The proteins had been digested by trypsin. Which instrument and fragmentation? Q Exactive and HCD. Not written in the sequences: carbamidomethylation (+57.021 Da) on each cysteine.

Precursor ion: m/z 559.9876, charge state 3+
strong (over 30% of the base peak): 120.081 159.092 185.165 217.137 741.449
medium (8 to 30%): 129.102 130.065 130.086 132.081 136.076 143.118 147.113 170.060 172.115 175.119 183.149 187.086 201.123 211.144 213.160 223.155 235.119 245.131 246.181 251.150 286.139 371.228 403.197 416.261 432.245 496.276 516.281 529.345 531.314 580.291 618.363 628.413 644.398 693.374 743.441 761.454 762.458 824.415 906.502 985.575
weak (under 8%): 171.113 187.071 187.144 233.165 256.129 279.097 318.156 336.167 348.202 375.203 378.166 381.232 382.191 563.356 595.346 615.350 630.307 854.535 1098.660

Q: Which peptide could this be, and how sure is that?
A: MITPHIMIPLVGEVK
Probability: 0.99

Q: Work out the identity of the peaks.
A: y1 at 147.113; y2 at 246.181; y4 at 432.245; y5 at 531.314; y6 at 644.398; y7 at 741.449; y7²⁺ at 371.228; y8 at 854.535; y9 at 985.575; y10 at 1098.660; y11²⁺ at 618.363; b2 at 245.131; b5 at 580.291; b6 at 693.374; b7 at 824.415; y1-H2O at 129.102; y1-NH3 at 130.086; a2 at 217.137; int. VGE at 286.139; int. TPH-H2O at 318.156; int. TPH at 336.167; int. PHI at 348.202; int. HIM at 382.191; int. PLVGE at 496.276; int. PLVGEV at 595.346

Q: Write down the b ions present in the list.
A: b2, b5, b6 and b7.

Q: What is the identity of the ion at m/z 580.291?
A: Assignment for m/z 580.291: b5, i.e. the first 5 residues (MITPH), charge 1+.